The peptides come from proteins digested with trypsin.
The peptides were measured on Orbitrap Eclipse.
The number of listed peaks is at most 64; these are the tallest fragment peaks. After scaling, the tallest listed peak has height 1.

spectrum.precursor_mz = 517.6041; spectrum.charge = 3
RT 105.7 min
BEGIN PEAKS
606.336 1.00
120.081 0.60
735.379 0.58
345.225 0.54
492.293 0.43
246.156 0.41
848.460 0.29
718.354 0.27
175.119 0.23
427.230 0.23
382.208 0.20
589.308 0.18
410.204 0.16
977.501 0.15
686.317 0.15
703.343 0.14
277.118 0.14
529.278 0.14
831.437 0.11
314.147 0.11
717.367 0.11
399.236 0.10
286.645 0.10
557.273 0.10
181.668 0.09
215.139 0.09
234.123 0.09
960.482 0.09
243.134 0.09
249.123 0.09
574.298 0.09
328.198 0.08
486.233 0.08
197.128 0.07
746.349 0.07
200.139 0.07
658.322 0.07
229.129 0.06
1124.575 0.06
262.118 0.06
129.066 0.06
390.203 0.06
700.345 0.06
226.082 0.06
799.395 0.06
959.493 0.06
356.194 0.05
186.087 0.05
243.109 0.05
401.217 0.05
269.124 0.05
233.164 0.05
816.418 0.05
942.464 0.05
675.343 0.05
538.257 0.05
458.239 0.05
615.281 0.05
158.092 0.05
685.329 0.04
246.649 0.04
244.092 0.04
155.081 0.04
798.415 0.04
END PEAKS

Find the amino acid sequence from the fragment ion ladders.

With m/z 517.6041 and charge 3+, the precursor has a neutral mass of 1549.790 Da.

The y ions, taken from the C-terminus, build up from water plus a proton (19.018):
y1 175.119: +156.101 = R
y2 246.156: +71.037 = A
y3 345.225: +99.069 = V
y4 492.293: +147.068 = F
y5 606.336: +114.043 = N
y6 735.379: +129.043 = E
y7 848.460: +113.081 = L/I
y8 977.501: +129.041 = E
y9 1124.575: +147.074 = F
Beyond the last y ion, up to the whole peptide (MH+): 426.22 = an unread stretch

For the b series, read from the N-terminus and start from a proton (1.007):
b ion 129.066: +128.059 = a gap consistent with Q, or A + G
b ion 314.147: +185.081 = a gap consistent with A + N, or G + Q
b ion 427.230: +113.083 = L/I
b ion 574.298: +147.068 = F
b ion 703.343: +129.045 = E
b ion 816.418: +113.075 = L/I

Together the steps give [128.059 Da][185.081 Da]LFELENFVAR, with each open stretch written as its mass. L = Leu or Ile.

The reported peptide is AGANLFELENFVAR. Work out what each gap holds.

128.059: AG, 128.059 by calculation
185.081: AN, 185.080 by calculation
Total: 1549.789 Da calculated, 1549.790 Da from the precursor.

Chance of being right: 99%
Fragment annotation: 120.081 = F immonium; 129.066 = b2; 158.092 = y1-NH3; 175.119 = y1; 186.087 = internal-AN; 215.139 = internal-EL-CO; 226.082 = internal-EN-H2O; 229.129 = y2-NH3; 234.123 = internal-NF-CO; 243.109 = internal-GAN; 243.134 = internal-EL; 244.092 = internal-EN; 246.156 = y2; 246.649 = y4^2; 249.123 = internal-FE-CO; 262.118 = internal-NF; 277.118 = internal-FE; 314.147 = b4; 328.198 = y3-NH3; 345.225 = y3; 356.194 = internal-GANL; 390.203 = internal-LFE; 399.236 = a5; 410.204 = b5-NH3; 427.230 = b5; 492.293 = y4; 557.273 = b6-NH3; 574.298 = b6; 589.308 = y5-NH3; 606.336 = y5; 675.343 = a7; 685.329 = b7-H2O; 686.317 = b7-NH3; 703.343 = b7; 717.367 = y6-H2O; 718.354 = y6-NH3; 735.379 = y6; 798.415 = b8-H2O; 799.395 = b8-NH3; 816.418 = b8; 831.437 = y7-NH3; 848.460 = y7; 959.493 = y8-H2O; 960.482 = y8-NH3; 977.501 = y8; 1124.575 = y9